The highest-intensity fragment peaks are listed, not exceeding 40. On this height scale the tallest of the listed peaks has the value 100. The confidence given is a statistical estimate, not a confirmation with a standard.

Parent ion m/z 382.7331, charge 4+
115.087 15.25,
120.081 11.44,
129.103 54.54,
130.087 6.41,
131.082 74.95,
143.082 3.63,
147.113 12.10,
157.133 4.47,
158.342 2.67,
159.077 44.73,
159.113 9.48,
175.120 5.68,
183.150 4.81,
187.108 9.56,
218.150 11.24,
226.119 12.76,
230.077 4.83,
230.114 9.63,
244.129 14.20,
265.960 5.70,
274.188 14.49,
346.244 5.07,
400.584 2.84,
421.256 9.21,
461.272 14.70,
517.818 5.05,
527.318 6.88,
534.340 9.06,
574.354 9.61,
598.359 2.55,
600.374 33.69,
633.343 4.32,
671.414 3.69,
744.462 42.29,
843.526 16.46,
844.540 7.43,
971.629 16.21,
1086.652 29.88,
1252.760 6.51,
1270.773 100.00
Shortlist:
  VSAALDKVGLLDKAK (firm)
Mass error: +0.1 ppm
Intensity explained: 83%
Bonds covered: 12 of 14
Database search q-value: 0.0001
From protein: Cell division ATP-binding protein FtsE (ftsE, P0A9R9)
Precursor neutral mass: 1526.903 Da
Order not shown by the fragments: V1-S2, G9-L10
Assigned peaks: int. AA-CO 115.087 | y1-H2O 129.103 | y1-NH3 130.087 | int. SA-CO 131.082 | int. AA 143.082 | y1 147.113 | int. SA 159.077 | a2 159.113 | b2 187.108 | y2 218.150 | int. SAA 230.114 | int. DK 244.129 | y3 346.244 | y11+++ 400.584 | y4 461.272 | y5 574.354 | y11++ 600.374 | y13++ 671.414 | y7 744.462 | y8 843.526 | y9 971.629 | y10 1086.652 | y12-H2O 1252.760 | y12 1270.773

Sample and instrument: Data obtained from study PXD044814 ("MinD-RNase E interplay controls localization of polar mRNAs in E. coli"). In terms of species, the sample is from Escherichia coli. Minicells purified and lysed; anti-GFP pull-down of MS2-GFP-bound mRNA-protein complexes; on-bead trypsin digestion, C18 stage tips; nano-UPLC (Easy-nLC1000) 240-min gradient on Q Exactive Plus, HCD; MaxQuant/Perseus analysis. The sample: strain: chi1488 (minicell-producing); material: minicells (cell poles); extract: anti-GFP pull-down of MS2-GFP-bound RNA, on-bead tryptic digest. Digestion enzyme: trypsin. Note that the instrument was Q Exactive Plus. These are deconvoluted peaks, so an ion of higher charge, the precursor included, can appear at its 1+ m/z.